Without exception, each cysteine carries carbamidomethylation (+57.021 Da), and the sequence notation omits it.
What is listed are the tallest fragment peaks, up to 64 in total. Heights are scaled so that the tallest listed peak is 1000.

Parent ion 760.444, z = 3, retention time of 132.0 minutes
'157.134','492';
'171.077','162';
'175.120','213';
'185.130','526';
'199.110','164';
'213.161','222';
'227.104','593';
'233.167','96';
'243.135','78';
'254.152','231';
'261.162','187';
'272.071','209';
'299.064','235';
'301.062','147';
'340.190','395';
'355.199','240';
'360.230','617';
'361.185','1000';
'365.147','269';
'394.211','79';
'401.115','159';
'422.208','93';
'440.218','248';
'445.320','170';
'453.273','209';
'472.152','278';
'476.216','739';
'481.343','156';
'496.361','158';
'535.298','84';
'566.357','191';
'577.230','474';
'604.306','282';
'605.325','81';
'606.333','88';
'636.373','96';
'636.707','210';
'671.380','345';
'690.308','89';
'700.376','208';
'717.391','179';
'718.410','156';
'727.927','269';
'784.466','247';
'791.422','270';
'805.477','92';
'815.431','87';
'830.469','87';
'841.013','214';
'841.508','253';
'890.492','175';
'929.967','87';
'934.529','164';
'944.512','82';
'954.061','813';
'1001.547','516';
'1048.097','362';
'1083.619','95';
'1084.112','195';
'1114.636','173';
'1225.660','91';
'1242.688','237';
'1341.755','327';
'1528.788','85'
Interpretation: IASTPEILLVQLGNLLKN(deam)GER
Confidence in the match: 99%
Lower-ranked matches: none in contention
Mods: deamidation on N18
Intensity explained: 65%
Bond coverage: 17 of 20
Protein match: Putative trypsin-like serine protease (A0A4D5RKP9)
Protein positions: 407-427
Species: Ixodes scapularis
Neutral mass: 2278.310 Da
Fragment ions: 157.13 -> a2+, 175.12 -> y1+, 185.13 -> b2+, 199.11 -> TP internal, 213.16 -> LV internal, 227.10 -> PE internal, 243.14 -> EI internal, 254.15 -> b3-H2O+, 340.19 -> PEI internal, 355.20 -> b4-H2O+, 361.19 -> y3+, 453.27 -> PEIL internal, 476.22 -> y4+, 566.36 -> PEILL internal, 604.31 -> y5+, 671.38 -> y12++, 700.38 -> y6-NH3+, 717.39 -> y6+, 727.93 -> y13++, 784.47 -> y14++, 830.47 -> y7+, 841.01 -> y15++, 841.51 -> y15++ M+1, 944.51 -> y8+, 954.06 -> y17++, 1001.55 -> y9+, 1048.10 -> y19++, 1083.62 -> y20++, 1084.11 -> y20++ M+1, 1114.64 -> y10+, 1225.66 -> y11-NH3+, 1242.69 -> y11+, 1341.76 -> y12+

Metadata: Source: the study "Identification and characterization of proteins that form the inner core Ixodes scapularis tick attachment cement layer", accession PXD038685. Organisms in this study: Ixodes scapularis and Oryctolagus cuniculus. Sample details: extract: urea protein extract, trypsin digest. Protease used: trypsin. The measurements were made on Q Exactive HF.